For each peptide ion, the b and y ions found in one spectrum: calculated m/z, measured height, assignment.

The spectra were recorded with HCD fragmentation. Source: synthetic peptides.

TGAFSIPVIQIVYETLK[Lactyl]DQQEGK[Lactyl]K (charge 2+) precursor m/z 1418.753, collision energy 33
147.113(42.43) <y1>
159.076(48.78) <b2>
230.114(100.00) <b3>
347.229(29.39) <y2>
377.182(28.17) <b4>
404.250(59.38) <y3>
464.214(21.36) <b5>
533.293(23.74) <y4>
577.298(15.22) <b6>
789.410(44.90) <y6>
904.437(50.05) <y7>
1104.553(39.09) <y8>
1217.637(17.58) <y9>
1230.665(13.60) <y20 2+>
1318.685(41.46) <y10>

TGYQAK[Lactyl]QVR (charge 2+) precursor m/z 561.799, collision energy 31
159.076(18.43) <b2>
175.119(28.05) <y1>
274.187(17.29) <y2>
301.685(1.57) <y4 2+>
322.140(19.52) <b3>
337.203(0.93) <y5 2+>
401.233(6.83) <y6 2+>
402.246(27.39) <y3>
425.209(0.13) <b7 2+>
450.198(5.57) <b4>
482.764(10.94) <y7 2+>
521.235(4.28) <b5>
602.362(40.45) <y4>
673.399(100.00) <y5>
721.352(1.01) <b6>
801.458(76.17) <y6>
849.410(0.63) <b7>
964.521(14.72) <y7>
1021.543(10.68) <y8>

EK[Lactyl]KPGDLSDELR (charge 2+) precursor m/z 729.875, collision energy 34
175.119(6.42) <y1>
288.203(8.07) <y2>
330.166(12.17) <b2>
417.246(7.63) <y3>
458.261(0.38) <b3>
501.249(3.11) <y9 2+>
532.273(0.73) <y4>
555.314(0.50) <b4>
565.296(9.81) <y10 2+>
612.335(0.41) <b5>
619.305(2.59) <y5>
665.354(0.90) <y11 2+>
727.362(0.41) <b6>
732.389(13.81) <y6>
847.416(2.34) <y7>
904.437(7.75) <y8>
1001.490(100.00) <y9>
1129.585(8.95) <y10>
1329.701(0.32) <y11>

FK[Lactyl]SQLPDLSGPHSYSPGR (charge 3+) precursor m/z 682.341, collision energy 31
165.100(11.80) <y3 2+>
175.119(33.47) <y1>
232.140(2.52) <y2>
329.193(33.72) <y3>
348.192(54.25) <b2>
387.213(0.66) <b6 2+>
416.225(15.69) <y4>
435.224(23.18) <b3>
444.727(1.22) <b7 2+>
450.720(1.45) <y8 2+>
479.230(4.65) <y9 2+>
522.747(7.49) <y10 2+>
544.785(3.57) <b9 2+>
579.289(27.69) <y5>
636.802(2.74) <y12 2+>
666.321(17.58) <y6>
685.328(100.00) <y13 2+>
733.867(3.79) <b13 2+>
741.870(13.53) <y14 2+>
773.419(2.30) <b6>
805.900(1.46) <y15 2+>
815.399(0.50) <b14 2+>
849.416(23.22) <y16 2+>
888.446(1.75) <b7>
900.432(7.64) <y8>
957.454(17.40) <y9>
1044.486(17.22) <y10>
1088.562(0.33) <b9>
1157.570(7.03) <y11>
1272.597(4.93) <y12>
1369.650(25.24) <y13>
1482.734(1.36) <y14>

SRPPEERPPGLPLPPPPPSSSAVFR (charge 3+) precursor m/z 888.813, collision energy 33
175.119(19.40) <y1>
244.140(43.24) <b2>
426.720(2.54) <b7 2+>
474.251(9.25) <y9 2+>
522.777(15.58) <y10 2+>
552.283(4.14) <b10 2+>
567.289(6.59) <b5>
571.304(15.25) <y11 2+>
608.825(4.75) <b11 2+>
619.830(23.74) <y12 2+>
657.352(3.74) <b12 2+>
696.331(5.16) <b6>
713.894(23.84) <b13 2+>
762.420(5.63) <b14 2+>
810.946(6.89) <b15 2+>
850.442(8.76) <y8>
859.473(4.18) <b16 2+>
907.004(5.14) <y18 2+>
947.495(10.33) <y9>
985.055(9.86) <y19 2+>
1044.547(17.46) <y10>
1046.538(3.26) <b9>
1049.576(9.41) <y20 2+>
1122.592(7.56) <b22 2+>
1141.600(22.95) <y11>
1172.126(7.41) <b23 2+>
1211.150(100.00) <y23 2+>
1238.653(27.59) <y12>
1245.661(5.92) <b24 2+>
1426.780(4.65) <b13>
1448.790(5.63) <y14>

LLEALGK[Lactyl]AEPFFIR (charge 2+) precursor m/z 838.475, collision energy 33
175.119(22.31) <y1>
227.175(31.32) <b2>
288.203(5.31) <y2>
356.218(20.39) <b3>
427.255(19.92) <b4>
435.271(3.82) <y3>
679.393(55.52) <y5>
808.435(18.26) <y6>
879.472(47.02) <y7>
1079.588(17.36) <y8>
1136.610(100.00) <y9>
1249.694(33.52) <y10>
1320.731(19.42) <y11>
1449.774(15.66) <y12>

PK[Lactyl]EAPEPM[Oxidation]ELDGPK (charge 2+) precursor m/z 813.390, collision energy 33
147.113(9.29) <y1>
244.166(13.17) <y2>
298.176(100.00) <b2>
301.187(40.38) <y3>
416.214(17.46) <y4>
427.219(85.89) <b3>
498.256(71.09) <b4>
529.298(12.77) <y5>
658.341(4.85) <y6>
724.351(17.98) <b6>
902.429(45.39) <y8>
1128.524(79.79) <y10>
1199.561(27.29) <y11>
1328.604(28.91) <y12>

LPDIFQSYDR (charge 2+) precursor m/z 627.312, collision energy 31
175.119(100.00) <y1>
211.144(23.22) <b2>
290.146(2.91) <y2>
326.171(46.80) <b3>
439.255(8.75) <b4>
540.241(28.10) <y4>
570.770(22.75) <y9 2+>
586.324(1.40) <b5>
668.300(41.63) <y5>
714.382(0.76) <b6>
815.368(65.48) <y6>
928.452(10.89) <y7>
1043.479(49.98) <y8>
1140.532(4.85) <y9>

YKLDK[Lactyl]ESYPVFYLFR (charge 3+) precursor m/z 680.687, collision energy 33
175.119(13.24) <y1>
292.166(4.39) <b2>
322.187(7.68) <y2>
405.250(1.40) <b3>
425.221(1.06) <b6 2+>
435.271(14.29) <y3>
468.737(3.21) <b7 2+>
471.266(13.81) <y7 2+>
520.277(3.29) <b4>
598.335(31.96) <y4>
720.393(5.12) <b5>
745.403(100.00) <y5>
844.472(30.32) <y6>
849.435(6.20) <b6>
936.467(16.58) <b7>
941.524(89.31) <y7>
1099.531(18.73) <b8>
1104.588(3.65) <y8>
1191.620(1.56) <y9>
1295.652(2.32) <b10>

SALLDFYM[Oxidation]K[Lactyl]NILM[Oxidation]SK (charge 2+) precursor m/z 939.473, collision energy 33
147.113(59.81) <y1>
159.076(41.24) <b2>
234.145(40.43) <y2>
272.160(100.00) <b3>
381.180(57.47) <y3>
385.245(12.31) <b4>
494.264(51.76) <y4>
607.348(17.00) <y5>
721.391(24.90) <y6>
921.507(20.96) <y7>
1068.543(24.51) <y8>
1231.606(25.98) <y9>
1378.675(14.45) <y10>
1493.701(20.68) <y11>

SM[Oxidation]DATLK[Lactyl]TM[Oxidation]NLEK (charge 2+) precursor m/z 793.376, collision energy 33
147.113(23.18) <y1>
235.075(66.89) <b2>
276.155(21.67) <y2>
350.102(100.00) <b3>
389.239(8.80) <y3>
421.139(20.92) <b4>
503.282(33.35) <y4>
522.186(20.10) <b5>
650.318(20.81) <y5>
676.342(11.36) <y11 2+>
751.365(67.29) <y6>
951.482(67.72) <y7>
1064.566(58.30) <y8>
1165.613(57.71) <y9>
1236.650(19.27) <y10>
1351.677(29.88) <y11>

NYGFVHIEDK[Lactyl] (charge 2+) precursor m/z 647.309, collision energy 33
110.071(63.23) <immonium H>
219.134(5.84) <y1>
278.114(48.10) <b2>
335.135(29.49) <b3>
357.177(21.24) <y5 2+>
463.203(29.03) <y3>
508.756(13.59) <y8 2+>
576.288(35.16) <y4>
590.288(17.53) <y9 2+>
713.346(68.21) <y5>
812.415(36.04) <y6>
959.483(17.47) <y7>
1016.505(100.00) <y8>
1179.568(7.95) <y9>

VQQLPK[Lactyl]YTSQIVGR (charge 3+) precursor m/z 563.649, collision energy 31
175.119(100.00) <y1>
228.134(30.27) <b2>
232.140(8.90) <y2>
331.209(16.00) <y3>
356.193(29.13) <b3>
380.719(1.52) <y7 2+>
462.251(22.17) <y8 2+>
469.277(24.74) <b4>
566.330(18.36) <b5>
572.352(29.52) <y5>
610.835(14.73) <y10 2+>
623.327(8.31) <b10 2+>
659.383(44.17) <y6>
760.431(26.56) <y7>
766.446(13.85) <b6>
795.436(2.81) <y13 2+>
923.495(26.37) <y8>
929.509(4.98) <b7>
1030.557(2.26) <b8>
1123.611(3.23) <y9>
1220.663(1.31) <y10>
1245.647(5.20) <b10>